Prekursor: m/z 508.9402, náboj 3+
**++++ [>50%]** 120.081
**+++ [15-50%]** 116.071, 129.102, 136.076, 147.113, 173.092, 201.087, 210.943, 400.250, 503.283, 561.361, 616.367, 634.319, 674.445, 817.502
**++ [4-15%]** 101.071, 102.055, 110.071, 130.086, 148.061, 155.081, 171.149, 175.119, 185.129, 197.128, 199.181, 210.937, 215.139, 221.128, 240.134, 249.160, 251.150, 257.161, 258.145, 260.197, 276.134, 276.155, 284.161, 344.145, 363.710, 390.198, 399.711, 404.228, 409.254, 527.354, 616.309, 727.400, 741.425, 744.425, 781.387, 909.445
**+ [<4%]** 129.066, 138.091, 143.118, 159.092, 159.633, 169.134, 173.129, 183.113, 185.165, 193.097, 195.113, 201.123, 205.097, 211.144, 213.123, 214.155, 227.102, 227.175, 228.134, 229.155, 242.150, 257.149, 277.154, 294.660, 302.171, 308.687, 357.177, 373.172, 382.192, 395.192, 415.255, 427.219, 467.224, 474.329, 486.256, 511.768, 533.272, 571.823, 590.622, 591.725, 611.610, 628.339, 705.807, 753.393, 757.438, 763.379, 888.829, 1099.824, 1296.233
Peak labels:
120.08,b2-H2O^2
129.10,y1-H2O
616.37,y5
503.28,y4
147.11,y1
634.32,b5
744.43,y6
102.06,E immonium
101.07,Q immonium
616.31,b5-H2O
727.40,y6-NH3
390.20,y3
130.09,y1-NH3
258.15,y2-H2O
781.39,b6
363.71,y6-H2O^2
276.16,y2
909.45,b7
257.16,b2
240.13,b2-NH3
404.23,b3
382.19,b6-H2O^2
753.39,a6
533.27,b4
357.18,int(LNE)
373.17,y3-NH3
763.38,b6-H2O
308.69,y5^2
486.26,y4-NH3
511.77,b8^2
Suggested sequence: KQFETFQILNEK
Confidence in the match: 99%
Modified residues: none
Formula: C70H109N17O21
Precursor mass error: +0.2 ppm
Cleavages seen: 10 of 11
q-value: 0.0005
Protein match: Pyruvate dehydrogenase E1 component subunit alpha (pdhA, P21881)
Protein positions: 21-32
Order not shown by the fragments: K1-Q2

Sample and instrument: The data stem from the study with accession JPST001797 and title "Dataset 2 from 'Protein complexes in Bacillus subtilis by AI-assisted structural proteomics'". Source organism: Bacillus subtilis subsp. subtilis str. 168. Whole-cell crosslinking mass spectrometry maps protein-protein interactions in Bacillus subtilis. Cells were crosslinked in suspension with the cleavable crosslinker DSSO, lysed, and this dataset covers the cell debris (insoluble) proteome, digested, enriched and fractionated by strong cation exchange and peptide size exclusion chromatography. Interactions were used to validate AlphaFold-Multimer structural models. Sample details: strain: 168; material: cell debris (insoluble fraction); treatment: in-cell crosslinking with DSSO; fraction: SCX 14. The enzyme used for digestion was trypsin. The mass spectrometer was Q Exactive HF.